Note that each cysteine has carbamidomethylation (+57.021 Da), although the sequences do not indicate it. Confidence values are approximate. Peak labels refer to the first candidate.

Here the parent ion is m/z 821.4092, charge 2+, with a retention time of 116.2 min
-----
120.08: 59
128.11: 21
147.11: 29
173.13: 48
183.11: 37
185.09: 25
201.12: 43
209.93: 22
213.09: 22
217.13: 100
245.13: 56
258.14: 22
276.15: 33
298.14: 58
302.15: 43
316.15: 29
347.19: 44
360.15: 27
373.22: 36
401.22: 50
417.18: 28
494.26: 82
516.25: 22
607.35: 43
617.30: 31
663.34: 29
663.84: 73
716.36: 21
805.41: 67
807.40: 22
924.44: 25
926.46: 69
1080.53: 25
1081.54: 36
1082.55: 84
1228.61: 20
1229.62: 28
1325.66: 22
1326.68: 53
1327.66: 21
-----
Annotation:
147.11	y1
276.15	y2
347.19	y3
494.26	y4
607.35	y5
926.46	y7
1082.55	y9
1229.62	y10
1326.68	y11
663.84	y11++
201.12	b2
316.15	b3
617.30	b6
716.36	b7
258.14	y2-H2O
807.40	y6-H2O
183.11	b2-H2O
298.14	b3-H2O
173.13	a2
185.09	internal DP-CO
213.09	internal DP
217.13	internal PF-CO
245.13	internal PF
302.15	internal PFG
360.15	internal DPF
401.22	internal PFGV
417.18	internal DPFG
120.08	imm. F
Interpretation: VTDPFGVTW(diox)IFAEK
Match confidence: 90%
Not ruled out: none
Chemical formula: C78H112N16O23
Error: -2.9 ppm
Backbone bonds with an ion: 11 of 13
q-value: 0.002
Observed mass: 1640.804 Da
Order not fixed by the main ion series: V1-T2, T8-W9

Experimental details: The sample was taken from Arabidopsis thaliana. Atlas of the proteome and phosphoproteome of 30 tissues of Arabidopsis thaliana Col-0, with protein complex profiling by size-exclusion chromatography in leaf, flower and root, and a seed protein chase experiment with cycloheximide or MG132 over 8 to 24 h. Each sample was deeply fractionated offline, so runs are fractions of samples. Sample conditions: strain: Columbia-0; genotype: wild type. Digestion: trypsin. Data were collected with HCD fragmentation on Q Exactive HF.